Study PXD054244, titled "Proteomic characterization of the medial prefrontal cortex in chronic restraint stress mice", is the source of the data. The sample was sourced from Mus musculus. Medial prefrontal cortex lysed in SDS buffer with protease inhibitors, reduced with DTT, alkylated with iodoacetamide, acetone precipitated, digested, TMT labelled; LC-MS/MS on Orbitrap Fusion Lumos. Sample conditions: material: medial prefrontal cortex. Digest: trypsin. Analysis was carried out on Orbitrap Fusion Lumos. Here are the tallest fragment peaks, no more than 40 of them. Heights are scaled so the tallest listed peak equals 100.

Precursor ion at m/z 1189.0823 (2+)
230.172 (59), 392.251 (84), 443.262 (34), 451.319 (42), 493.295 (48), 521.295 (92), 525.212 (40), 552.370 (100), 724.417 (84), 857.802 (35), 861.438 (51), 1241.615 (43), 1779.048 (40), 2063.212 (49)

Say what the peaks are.
y1	451.319
y2	552.370
y4	724.417
y8	1241.615
b1	392.251
b2	521.295
b5	861.438
a2	493.295

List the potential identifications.
- [TMTpro]-SEPQDFQEDSWGDTK[TMTpro] | 0.99